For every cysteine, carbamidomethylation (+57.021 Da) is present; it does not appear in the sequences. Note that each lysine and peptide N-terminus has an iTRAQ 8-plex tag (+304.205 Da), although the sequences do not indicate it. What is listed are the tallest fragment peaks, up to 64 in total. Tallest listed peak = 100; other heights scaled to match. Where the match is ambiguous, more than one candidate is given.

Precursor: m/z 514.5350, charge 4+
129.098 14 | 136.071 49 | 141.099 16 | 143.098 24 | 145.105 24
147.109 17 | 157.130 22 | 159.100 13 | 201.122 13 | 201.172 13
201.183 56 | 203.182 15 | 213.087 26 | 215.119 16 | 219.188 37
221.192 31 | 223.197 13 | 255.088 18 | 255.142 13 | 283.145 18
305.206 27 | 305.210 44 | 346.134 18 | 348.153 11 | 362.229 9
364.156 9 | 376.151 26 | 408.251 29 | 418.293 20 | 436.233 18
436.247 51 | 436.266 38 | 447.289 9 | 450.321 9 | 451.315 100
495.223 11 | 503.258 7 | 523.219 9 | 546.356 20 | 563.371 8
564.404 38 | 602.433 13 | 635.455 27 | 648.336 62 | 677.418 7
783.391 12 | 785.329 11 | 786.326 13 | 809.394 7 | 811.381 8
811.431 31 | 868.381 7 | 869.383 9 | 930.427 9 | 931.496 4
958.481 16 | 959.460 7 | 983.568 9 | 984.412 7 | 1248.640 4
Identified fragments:
451.315,y1
648.336,b3
436.247,b1
305.210,whole tag
564.404,y2
408.251,a1
376.151,int PDY
958.481,b5
523.219,int PDYF
811.381,b4
Candidate: MPDYFFDTVALK, 0.99
Modified residues: only the fixed ones
Monoisotopic mass: 2054.1008 Da
Matched intensity: 31%
Observed mass: 2054.111 Da
Stretches of unproven order: P2-D3, F6-A10

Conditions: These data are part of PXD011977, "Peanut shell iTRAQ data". The specimen is from Arachis hypogaea. Conditions of this sample: run type: fraction series; material: shell; extract: high-pH reversed-phase peptide fraction; itraq channels: mixed treatment conditions. The enzyme used for digestion was trypsin. The measurements were made on TripleTOF 5600.